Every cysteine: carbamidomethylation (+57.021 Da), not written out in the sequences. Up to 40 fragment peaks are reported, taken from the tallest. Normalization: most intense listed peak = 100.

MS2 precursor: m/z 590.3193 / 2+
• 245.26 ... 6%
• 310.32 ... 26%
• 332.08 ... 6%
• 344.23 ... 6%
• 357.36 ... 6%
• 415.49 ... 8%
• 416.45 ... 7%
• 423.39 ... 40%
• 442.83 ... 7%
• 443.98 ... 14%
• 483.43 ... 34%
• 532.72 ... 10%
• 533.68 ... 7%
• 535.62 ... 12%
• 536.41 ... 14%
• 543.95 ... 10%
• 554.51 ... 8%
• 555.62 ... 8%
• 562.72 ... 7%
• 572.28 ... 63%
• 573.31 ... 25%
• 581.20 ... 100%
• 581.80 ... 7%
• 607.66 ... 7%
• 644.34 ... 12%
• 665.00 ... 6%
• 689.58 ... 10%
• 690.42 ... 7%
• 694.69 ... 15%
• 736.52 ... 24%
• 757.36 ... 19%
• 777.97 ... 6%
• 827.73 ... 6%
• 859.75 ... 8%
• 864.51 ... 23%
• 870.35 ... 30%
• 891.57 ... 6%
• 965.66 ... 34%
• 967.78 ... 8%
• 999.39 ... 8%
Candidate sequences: {"DVTGAEALLER[Label:13C(6)]": "99%"}
Chemical formula: C43[13C]6H84N14O19
Calculated mass: 1178.6238 Da
Error: +0.2 ppm
Bond coverage: 8 of 10
From protein: Spectrin alpha chain, non-erythrocytic 1 (Sptan1, P16546)
Residues: 1370-1380
Protein's organism: Mus musculus
Neutral mass: 1178.624 Da
Order not fixed by the main ion series: G4-A5, E6-A7
Labelled peaks: y2 310.32, y3 423.39, y4 536.41, y6 736.52, y8 864.51, y9 965.66, y9²⁺ 483.43, y10²⁺ 532.72, b7 644.34, b8 757.36, b9 870.35, b10 999.39, p-H2O²⁺ 581.20

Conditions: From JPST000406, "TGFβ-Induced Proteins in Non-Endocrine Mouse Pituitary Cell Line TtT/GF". Sample source (organism): Mus musculus. Sample conditions: strain: TtT/GF; material: cultured cells; silac mix: vehicle (light) and SB431542 TGFβ receptor I inhibitor (heavy); fraction: fraction 1. Digestion: trypsin. MS instrument: LTQ Orbitrap. Fragments were measured at unit resolution, so match them within 0.5 m/z.